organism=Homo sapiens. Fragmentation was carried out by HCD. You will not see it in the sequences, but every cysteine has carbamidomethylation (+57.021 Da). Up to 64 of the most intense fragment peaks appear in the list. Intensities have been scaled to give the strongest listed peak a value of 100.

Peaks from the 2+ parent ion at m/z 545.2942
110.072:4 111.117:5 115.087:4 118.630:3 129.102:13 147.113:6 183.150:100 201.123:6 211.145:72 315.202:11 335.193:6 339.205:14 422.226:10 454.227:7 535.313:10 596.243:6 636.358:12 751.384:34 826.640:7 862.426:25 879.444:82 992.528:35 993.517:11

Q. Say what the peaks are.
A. y1 (147.113), y3 (335.193), y4 (422.226), y5 (535.313), y6 (636.358), y7 (751.384), y8 (879.444), y9 (992.528), b2 (211.145), b3 (339.205), b4 (454.227), y1-H2O (129.102), y8-NH3 (862.426), a2 (183.150), int LS (201.123)

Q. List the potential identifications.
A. PLQDTLSSTK
Certainty: 99%

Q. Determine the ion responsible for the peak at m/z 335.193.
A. m/z 335.193, ion y3, the last 3 residues (STK), charge 1+.